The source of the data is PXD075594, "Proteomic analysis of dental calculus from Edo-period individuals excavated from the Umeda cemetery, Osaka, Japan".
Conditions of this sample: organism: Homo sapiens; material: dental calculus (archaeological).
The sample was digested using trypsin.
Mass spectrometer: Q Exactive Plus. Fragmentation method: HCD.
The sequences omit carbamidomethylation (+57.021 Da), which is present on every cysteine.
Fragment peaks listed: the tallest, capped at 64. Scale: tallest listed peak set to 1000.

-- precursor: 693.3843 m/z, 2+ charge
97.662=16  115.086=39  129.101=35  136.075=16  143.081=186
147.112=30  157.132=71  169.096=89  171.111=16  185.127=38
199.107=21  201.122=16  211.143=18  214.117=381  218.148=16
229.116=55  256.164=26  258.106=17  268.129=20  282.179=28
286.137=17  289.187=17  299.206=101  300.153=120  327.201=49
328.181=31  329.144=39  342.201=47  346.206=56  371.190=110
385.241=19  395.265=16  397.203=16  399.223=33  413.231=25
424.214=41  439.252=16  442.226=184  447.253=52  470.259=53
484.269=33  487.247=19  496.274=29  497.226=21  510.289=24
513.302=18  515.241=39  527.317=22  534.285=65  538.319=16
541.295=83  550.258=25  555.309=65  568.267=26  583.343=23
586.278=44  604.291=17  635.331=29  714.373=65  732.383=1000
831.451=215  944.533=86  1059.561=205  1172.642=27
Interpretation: AAAIN(deam)LVPTSTGAAK (favoured) / AAALN(deam)IVPTSTGAAK (outside chance)
Fragment ions for the leading candidate: y1 147.112 | y2 218.148 | y3 289.187 | y4 346.206 | y5 447.253 | y6 534.285 | y7 635.331 | y8 732.383 | y9 831.451 | y10 944.533 | y11 1059.561 | y12 1172.642 | b2 143.081 | b3 214.117 | b4 327.201 | b5 442.226 | b6 555.309 | y1-H2O 129.101 | y2-NH3 201.122 | y8-H2O 714.373 | b5-H2O 424.214 | a2 115.086 | a4 299.206 | a6 527.317 | AI-CO internal 157.132 | PT-CO internal 171.111 | AI internal 185.127 | PT internal 199.107 | IN(deam) internal 229.116 | AAI internal 256.164 | PTS-H2O internal 268.129 | PTS internal 286.137 | AIN(deam) internal 300.153 | IN(deam)L internal 342.201 | AAIN(deam) internal 371.190 | PTSTGA internal 515.241